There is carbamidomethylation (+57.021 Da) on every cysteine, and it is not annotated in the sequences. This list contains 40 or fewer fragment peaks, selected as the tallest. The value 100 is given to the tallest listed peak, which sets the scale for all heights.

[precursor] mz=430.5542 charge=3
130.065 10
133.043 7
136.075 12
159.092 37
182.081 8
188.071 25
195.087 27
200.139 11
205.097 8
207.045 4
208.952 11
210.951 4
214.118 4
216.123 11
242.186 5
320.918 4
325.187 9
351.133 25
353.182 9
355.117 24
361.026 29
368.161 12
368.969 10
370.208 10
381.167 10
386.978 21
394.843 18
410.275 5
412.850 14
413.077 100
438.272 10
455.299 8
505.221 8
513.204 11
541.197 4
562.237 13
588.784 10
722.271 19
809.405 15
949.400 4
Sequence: IKVNLCGHWY (99%)
Modified residues: only the fixed ones; Formula: C60H88N16O14S; Monoisotopic mass: 1288.6387 Da; Precursor mass error: +1.6 ppm; From protein: ADAMTS-like protein 2 (Adamtsl2, Q7TSK7); Protein positions: 934-943; Organism: Mus musculus; Cleavage: one end was not made by the enzyme; Order not fixed by the main ion series: none
Annotation: {"133.043": "imm. C(cam)", "136.075": "imm. Y", "159.092": "imm. W", "182.081": "y(1)", "242.186": "b(2)", "355.117": "int CGH", "368.161": "y(2)", "381.167": "int GHW", "438.272": "b(4)-NH3", "455.299": "b(4)", "505.221": "y(3)", "541.197": "int CGHW", "562.237": "y(4)", "588.784": "y(9)^2+", "722.271": "y(5)", "949.400": "y(7)"}

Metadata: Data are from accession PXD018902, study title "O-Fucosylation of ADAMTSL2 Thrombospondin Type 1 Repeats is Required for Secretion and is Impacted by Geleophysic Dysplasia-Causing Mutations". The sample under study is from Mus musculus. Sample details: strain: HEK293T (expression host); material: purified recombinant ADAMTSL2-Myc-6xHis protein. Digested with chymotrypsin. Recorded with HCD fragmentation (instrument: Q Exactive).